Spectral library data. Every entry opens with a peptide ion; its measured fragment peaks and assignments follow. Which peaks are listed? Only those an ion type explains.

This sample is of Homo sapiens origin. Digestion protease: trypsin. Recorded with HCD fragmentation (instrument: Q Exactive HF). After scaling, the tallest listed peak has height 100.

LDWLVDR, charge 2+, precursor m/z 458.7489
- 803.404 | 52 "y6",
- 688.378 | 100 "y5",
- 502.298 | 73 "y4",
- 415.198 | 13 "b3",
- 389.214 | 67 "y3",
- 372.190 | 5 "y3-NH3",
- 336.179 | 19 "y5-NH3²⁺",
- 302.113 | 8 "int(DW)",
- 300.170 | 12 "int(WL)",
- 290.143 | 16 "y2",
- 273.118 | 8 "y2-NH3",
- 272.175 | 21 "int(WL-CO)",
- 229.118 | 24 "b2",
- 213.160 | 6 "int(LV)",
- 201.123 | 44 "a2",
- 185.165 | 13 "int(LV-CO)",
- 175.119 | 85 "y1",
- 159.092 | 93 "imm. W",
- 158.092 | 9 "y1-NH3"
Chance of being right: 99%